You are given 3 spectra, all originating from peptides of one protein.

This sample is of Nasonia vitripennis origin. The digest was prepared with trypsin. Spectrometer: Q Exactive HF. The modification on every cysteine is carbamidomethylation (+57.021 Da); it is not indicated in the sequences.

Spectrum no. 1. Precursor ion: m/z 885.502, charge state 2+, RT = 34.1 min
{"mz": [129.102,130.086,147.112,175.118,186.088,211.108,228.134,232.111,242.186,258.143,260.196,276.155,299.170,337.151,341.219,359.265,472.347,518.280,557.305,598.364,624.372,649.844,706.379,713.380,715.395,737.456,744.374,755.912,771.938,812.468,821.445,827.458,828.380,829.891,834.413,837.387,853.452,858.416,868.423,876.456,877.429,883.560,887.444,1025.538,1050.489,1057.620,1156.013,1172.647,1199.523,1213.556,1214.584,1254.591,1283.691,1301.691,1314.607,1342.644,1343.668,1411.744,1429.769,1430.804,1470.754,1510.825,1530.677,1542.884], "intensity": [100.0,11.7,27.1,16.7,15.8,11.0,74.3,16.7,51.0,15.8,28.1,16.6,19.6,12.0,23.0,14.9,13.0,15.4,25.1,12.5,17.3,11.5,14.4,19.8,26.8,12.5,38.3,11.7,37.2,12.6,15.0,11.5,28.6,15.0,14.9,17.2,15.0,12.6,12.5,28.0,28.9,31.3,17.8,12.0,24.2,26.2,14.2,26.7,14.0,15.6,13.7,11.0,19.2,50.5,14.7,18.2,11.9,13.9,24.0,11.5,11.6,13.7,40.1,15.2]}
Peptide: VQLKEDSSPGKEIVLK
P(correct): 99%
Alternative assignments: n/a
Annotated peaks: 147.112 is y1+ +K, 260.196 is y2+ +L, 359.265 is y3+ +V, 472.347 is y4+ +I, 883.560 is y8+, 1057.620 is y10+ +SS, 1172.647 is y11+ +D, 1301.691 is y12+ +E, 1429.769 is y13+ +K, 715.395 is y13++, 1542.884 is y14+ +L, 771.938 is y14++, 228.134 is b2+ +VQ, 341.219 is b3+ +L, 598.364 is b5+ +KE, 713.380 is b6+ +D, 887.444 is b8+ +SS, 649.844 is b12++, 1411.744 is b13+ +I, 706.379 is b13++, 1510.825 is b14+ +V, 755.912 is b14++, 129.102 is y1-H2O+, 130.086 is y1-NH3+, 1283.691 is y12-H2O+, 827.458 is y15-NH3++, 211.108 is b2-NH3+, 258.143 is int KE, 624.372 is int PGKEIV
Probably mixed in: LKTDTYSESASAELEK/2 at m/z 886.43, with 242.186 is b2+, 276.155 is y2+, 518.280 is y4+, 834.413 is y8+, 1050.489 is y10+, 1213.556 is y11+, 1254.591 is b12+, 1314.607 is y12+, 1530.677 is y14+

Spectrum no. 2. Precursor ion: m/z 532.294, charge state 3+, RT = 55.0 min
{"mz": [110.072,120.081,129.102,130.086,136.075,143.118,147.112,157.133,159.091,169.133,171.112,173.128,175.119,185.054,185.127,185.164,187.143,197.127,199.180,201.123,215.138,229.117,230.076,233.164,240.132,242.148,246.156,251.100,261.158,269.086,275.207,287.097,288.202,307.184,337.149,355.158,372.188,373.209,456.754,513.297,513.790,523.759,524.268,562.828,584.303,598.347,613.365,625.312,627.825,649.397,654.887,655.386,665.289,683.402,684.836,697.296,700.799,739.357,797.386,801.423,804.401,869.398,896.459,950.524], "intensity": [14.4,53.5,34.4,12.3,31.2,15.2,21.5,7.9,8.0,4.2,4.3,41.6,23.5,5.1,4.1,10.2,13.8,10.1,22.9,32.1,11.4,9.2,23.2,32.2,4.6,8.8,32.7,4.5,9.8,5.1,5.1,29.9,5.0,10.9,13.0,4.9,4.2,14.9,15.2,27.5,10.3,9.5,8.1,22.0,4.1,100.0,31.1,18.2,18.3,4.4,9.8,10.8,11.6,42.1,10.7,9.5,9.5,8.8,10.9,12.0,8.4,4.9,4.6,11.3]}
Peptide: DNGIAVLGLNRPEAR
P(correct): 99%
Alternative assignments: n/a
Annotated peaks: 175.119 is y1+ +R, 246.156 is y2+ +A, 456.754 is y8++, 513.297 is y9++ +L, 562.828 is y10++ +V, 598.347 is y11++ +A, 654.887 is y12++ +I, 683.402 is y13++ +G, 230.076 is b2+ +DN, 287.097 is b3+ +G, 269.086 is b3-H2O+, 242.148 is int GIA, 655.386 is y12++ isotope

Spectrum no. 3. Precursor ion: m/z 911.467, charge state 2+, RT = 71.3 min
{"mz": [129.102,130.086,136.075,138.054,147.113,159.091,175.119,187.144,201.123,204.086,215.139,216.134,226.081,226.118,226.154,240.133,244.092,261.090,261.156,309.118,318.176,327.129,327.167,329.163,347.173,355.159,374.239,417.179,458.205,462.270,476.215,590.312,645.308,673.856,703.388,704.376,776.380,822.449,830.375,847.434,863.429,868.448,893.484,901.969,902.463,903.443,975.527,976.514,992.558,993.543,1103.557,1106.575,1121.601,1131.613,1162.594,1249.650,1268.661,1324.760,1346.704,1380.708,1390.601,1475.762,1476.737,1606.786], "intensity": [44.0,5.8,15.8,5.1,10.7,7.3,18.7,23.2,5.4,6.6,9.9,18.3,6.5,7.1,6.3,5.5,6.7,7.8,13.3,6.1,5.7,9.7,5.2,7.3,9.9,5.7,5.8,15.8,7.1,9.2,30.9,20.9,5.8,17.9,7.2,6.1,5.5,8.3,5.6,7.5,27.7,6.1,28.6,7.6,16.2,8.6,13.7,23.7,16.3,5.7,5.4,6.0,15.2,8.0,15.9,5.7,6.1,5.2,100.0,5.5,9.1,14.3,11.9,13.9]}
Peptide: SKMEPQEVANFVSSLR
P(correct): 90%
Alternative assignments: n/a
Annotated peaks: 175.119 is y1+ +R, 462.270 is y4+ +SSL, 822.449 is y7+ +NFV, 893.484 is y8+ +A, 992.558 is y9+ +V, 1121.601 is y10+ +E, 1249.650 is y11+ +Q, 1346.704 is y12+ +P, 673.856 is y12++, 1475.762 is y13+ +E, 1606.786 is y14+ +M, 216.134 is b2+ +SK, 347.173 is b3+ +M, 476.215 is b4+ +E, 830.375 is b7+ +PQE, 975.527 is y9-NH3+, 329.163 is b3-H2O+, 458.205 is b4-H2O+, 902.463 is precursor-H2O++, 201.123 is int SL, 226.118 is int PQ, 261.090 is int ME, 355.159 is int EPQ
Probably mixed in: ENTEGQWICISELNK/2 at m/z 910.93, with 147.113 is y1+, 244.092 is b2+, 261.156 is y2+, 374.239 is y3+, 590.312 is y5+, 863.429 is y7+, 976.514 is y8+, 1162.594 is y9+

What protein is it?
Methylglutaconyl-CoA hydratase, mitochondrial (100121877, A0A7M7G5J9).

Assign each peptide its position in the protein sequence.
VQLKEDSSPGKEIVLK (27-42), DNGIAVLGLNRPEAR (48-62), SKMEPQEVANFVSSLR (109-124).

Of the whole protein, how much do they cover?
Coverage by residue: 47 of 301 (16%).